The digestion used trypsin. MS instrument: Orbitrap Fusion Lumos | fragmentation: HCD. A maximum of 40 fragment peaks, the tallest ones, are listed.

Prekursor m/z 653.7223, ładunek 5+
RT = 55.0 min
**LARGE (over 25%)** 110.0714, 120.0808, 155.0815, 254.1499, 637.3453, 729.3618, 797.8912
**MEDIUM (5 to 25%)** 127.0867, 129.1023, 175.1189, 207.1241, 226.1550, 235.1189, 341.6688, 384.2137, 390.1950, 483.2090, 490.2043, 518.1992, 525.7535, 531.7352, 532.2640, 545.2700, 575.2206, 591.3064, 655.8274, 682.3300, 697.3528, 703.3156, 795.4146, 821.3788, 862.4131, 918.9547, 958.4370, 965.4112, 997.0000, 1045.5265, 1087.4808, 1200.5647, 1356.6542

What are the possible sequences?
1. [-17.0265]-QGDPHGKFDLPPGVLEHFETATRDPAFFR (99%)

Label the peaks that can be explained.
110.0714 -> imm H, 120.0808 -> imm F, 127.0867 -> int. PG-CO, 155.0815 -> int. PG, 175.1189 -> y1, 207.1241 -> int. PH-CO, 235.1189 -> int. PH, 254.1499 -> int. PGV, 483.2090 -> b9²⁺, 490.2043 -> a5, 518.1992 -> b5, 532.2640 -> y13³⁺, 575.2206 -> b6, 591.3064 -> y10²⁺, 637.3453 -> y5, 655.8274 -> y11²⁺, 682.3300 -> int. PHGKFD, 697.3528 -> y18³⁺, 703.3156 -> b7, 729.3618 -> y12²⁺, 797.8912 -> y13²⁺, 862.4131 -> y14²⁺, 918.9547 -> y15²⁺, 965.4112 -> b9, 997.0000 -> y17²⁺, 1045.5265 -> y18²⁺

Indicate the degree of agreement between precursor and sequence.
That is an error of -1.1 ppm, since the calculated m/z is 653.7230.